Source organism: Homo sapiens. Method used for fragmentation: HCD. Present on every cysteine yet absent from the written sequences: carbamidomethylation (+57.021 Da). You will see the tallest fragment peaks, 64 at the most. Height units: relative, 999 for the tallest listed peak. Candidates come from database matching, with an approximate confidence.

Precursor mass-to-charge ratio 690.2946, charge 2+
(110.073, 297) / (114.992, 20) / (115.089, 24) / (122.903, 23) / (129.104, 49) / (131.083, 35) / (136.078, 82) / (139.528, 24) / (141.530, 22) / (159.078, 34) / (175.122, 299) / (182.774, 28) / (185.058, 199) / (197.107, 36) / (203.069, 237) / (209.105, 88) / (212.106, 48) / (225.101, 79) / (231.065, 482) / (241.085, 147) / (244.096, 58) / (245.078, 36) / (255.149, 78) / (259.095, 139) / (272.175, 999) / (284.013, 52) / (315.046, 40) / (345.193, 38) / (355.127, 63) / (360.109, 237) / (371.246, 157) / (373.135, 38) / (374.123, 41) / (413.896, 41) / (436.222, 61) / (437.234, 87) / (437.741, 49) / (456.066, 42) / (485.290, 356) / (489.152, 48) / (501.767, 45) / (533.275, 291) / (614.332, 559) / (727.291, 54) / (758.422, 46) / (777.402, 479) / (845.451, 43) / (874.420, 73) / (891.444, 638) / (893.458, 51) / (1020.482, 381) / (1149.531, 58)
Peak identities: 175.122 = y1; 272.175 = y2; 371.246 = y3; 485.290 = y4; 614.332 = y5; 777.402 = y6; 891.444 = y7; 1020.482 = y8; 1149.531 = y9; 231.065 = b2; 360.109 = b3; 489.152 = b4; 255.149 = y2-NH3; 874.420 = y7-NH3; 203.069 = a2; 241.085 = internal-EE-H2O; 244.096 = internal-EN; 245.078 = internal-DE; 259.095 = internal-EE; 374.123 = internal-DEE; 136.078 = imm Y
Sequence: DDEENYENVPR [99%]
Mods: none; Molecular formula: C56H82N16O25; Calculated monoisotopic mass: 1378.5637 Da; Neutral mass: 1378.575 Da; Order not fixed by the main ion series: none